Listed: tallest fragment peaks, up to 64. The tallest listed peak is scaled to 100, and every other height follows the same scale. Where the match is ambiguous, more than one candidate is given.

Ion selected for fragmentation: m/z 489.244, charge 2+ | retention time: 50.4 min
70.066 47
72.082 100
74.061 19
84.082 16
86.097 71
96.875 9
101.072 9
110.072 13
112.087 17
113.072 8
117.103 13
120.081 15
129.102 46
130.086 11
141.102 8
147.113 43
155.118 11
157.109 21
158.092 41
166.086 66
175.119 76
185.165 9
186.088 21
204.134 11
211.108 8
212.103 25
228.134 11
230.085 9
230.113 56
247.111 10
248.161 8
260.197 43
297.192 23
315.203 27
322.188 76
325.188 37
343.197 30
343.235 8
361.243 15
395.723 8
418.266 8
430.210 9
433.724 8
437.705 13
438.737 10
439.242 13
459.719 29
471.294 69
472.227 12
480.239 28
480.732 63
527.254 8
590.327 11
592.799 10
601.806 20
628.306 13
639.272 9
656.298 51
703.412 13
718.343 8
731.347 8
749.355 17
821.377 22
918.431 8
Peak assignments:
mz,ion
175.119,y1 +R
322.188,y2 +F
821.377,y7
527.254,b5
656.298,b6 +E
157.109,y1-H2O
158.092,y1-NH3
639.272,b6-NH3
628.306,a6
480.239,precursor-H2O(2+)
480.732,precursor-NH3(2+)
70.066,immonium P
112.087,immonium R-NH3
120.081,immonium F
Sequence: RPSEGEFR, probability 0.99
Formula: C41H64N14O14; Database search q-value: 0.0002; Precursor neutral mass: 976.473 Da; Residues whose order the peaks leave open: P2-G5

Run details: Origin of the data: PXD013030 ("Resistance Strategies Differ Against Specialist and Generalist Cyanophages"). Cleavage enzyme: trypsin. Tandem mass spectra were obtained on Q Exactive by means of HCD fragmentation.